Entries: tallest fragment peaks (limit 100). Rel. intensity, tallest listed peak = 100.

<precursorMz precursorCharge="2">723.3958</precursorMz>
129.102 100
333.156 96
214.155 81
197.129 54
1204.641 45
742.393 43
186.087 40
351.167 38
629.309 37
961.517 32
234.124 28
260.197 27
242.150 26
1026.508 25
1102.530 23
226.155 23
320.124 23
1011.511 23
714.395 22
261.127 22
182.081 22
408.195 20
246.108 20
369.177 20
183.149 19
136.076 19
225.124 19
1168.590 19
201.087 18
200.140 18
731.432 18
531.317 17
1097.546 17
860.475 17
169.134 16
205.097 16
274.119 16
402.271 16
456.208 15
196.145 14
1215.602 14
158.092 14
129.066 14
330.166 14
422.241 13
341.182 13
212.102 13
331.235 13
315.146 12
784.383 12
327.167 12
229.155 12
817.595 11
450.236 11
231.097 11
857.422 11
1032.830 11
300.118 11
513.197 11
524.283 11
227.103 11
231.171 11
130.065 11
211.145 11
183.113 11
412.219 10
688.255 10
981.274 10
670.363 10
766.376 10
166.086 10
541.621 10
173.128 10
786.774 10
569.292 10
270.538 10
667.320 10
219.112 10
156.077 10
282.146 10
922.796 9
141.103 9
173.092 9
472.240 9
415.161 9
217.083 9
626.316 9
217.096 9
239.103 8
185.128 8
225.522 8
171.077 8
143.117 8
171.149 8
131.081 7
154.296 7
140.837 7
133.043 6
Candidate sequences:
1. QIGSVTESIEAAKL (prob. 99%)
Calculated monoisotopic mass: 1444.7773 Da
Mass error: -0.2 ppm
Share of listed intensity explained: 26%
Source protein: Enolase (enol-1, Q27527)
Protein positions: 347-360
Taxon: Caenorhabditis elegans
Precursor neutral mass: 1444.777 Da
Cleavage: one end was not made by the enzyme
Order taken from the database: Q1-I2, G3-V5, S8-I9, K13-L14
Marked peaks:
- 214.155: a2
- 225.124: b2-NH3
- 242.150: b2
- 260.197: y2
- 282.146: b3-NH3
- 330.166: int. VTE
- 331.235: y3
- 369.177: b4-NH3
- 402.271: y4
- 531.317: y5
- 569.292: b6-NH3
- 714.395: p-H2O++
- 731.432: y7
- 784.383: b8-H2O
- 860.475: y8
- 961.517: y9
- 1026.508: b10-H2O
- 1097.546: b11-H2O
- 1168.590: b12-H2O
- 1204.641: y12

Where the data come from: Sample organism: Caenorhabditis elegans. Experimental condition: strain: syp-4::ha(ie29); gfp::cosa-1(meIs8); genotype: HA-tagged SYP-4, GFP-tagged COSA-1; material: meiotic nuclei from germline; time: young adult (48 hours after L1); medium: peptone-enriched nematode growth medium with E. coli OP50; treatment: bait: anti-HA antibody (SYP-4::HA); extract: anti-HA immunoprecipitation, in-gel digestion. Digestion enzyme: chymotrypsin.